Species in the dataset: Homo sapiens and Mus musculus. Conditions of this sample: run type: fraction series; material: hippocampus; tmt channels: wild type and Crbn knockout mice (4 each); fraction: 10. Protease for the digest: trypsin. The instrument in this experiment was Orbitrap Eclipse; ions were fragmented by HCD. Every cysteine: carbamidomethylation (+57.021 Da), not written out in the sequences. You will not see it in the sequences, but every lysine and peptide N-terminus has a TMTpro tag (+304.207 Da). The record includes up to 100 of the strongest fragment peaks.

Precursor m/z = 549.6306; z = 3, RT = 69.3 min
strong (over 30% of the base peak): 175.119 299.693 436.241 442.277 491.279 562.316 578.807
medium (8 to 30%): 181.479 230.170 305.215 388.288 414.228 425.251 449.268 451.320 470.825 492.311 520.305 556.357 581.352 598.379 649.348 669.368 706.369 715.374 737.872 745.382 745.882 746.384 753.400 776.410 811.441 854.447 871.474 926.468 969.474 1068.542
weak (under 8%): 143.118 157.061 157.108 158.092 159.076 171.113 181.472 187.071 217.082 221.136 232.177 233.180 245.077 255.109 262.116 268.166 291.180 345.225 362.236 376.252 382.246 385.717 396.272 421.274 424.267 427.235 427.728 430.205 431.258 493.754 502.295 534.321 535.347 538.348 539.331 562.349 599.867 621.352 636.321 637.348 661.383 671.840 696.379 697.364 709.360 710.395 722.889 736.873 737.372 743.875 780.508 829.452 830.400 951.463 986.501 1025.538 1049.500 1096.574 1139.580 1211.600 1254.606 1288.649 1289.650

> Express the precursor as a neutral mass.
Subtract 1.00728 from the m/z and multiply the result by 3: 1645.870 Da.

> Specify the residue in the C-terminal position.
Arginine, R.

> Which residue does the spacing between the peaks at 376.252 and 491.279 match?
The distance between the peaks is 115.027, which fits the residue mass of aspartate (D), 115.027.

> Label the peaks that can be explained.
int AV-28 = 143.12, y1-18 = 157.11, y1-17 = 158.09, int TG = 159.08, int AV = 171.11, y1 = 175.12, int DA = 187.07, int DT = 217.08, int PGL = 268.17, y5-17^2 = 291.18, y5^2 = 299.69, tag ion = 305.22, y3 = 345.23, b1 = 376.25, y7^2 = 385.72, y4-18 = 424.27, y4-17 = 425.25, y8-18^2 = 427.24, y8-17^2 = 427.73, int TGDR = 430.21, y8^2 = 436.24, y4 = 442.28, b2 = 491.28, y9^2 = 493.75, a3 = 534.32, b3 = 562.32, y11^2 = 578.81, y5-17 = 581.35, y5 = 598.38, y12^2 = 636.32, b4 = 661.38, y6-17 = 696.38, y7-17 = 753.40, b5 = 776.41, y8-17 = 854.45, y8 = 871.47, y9-17 = 969.47, y9 = 986.50, b8 = 1049.50, y10-17 = 1068.54, y11-17 = 1139.58, y12-17 = 1254.61

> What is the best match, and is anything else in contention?
ADAVDTGDRPGLR
Confidence in the match: 0.99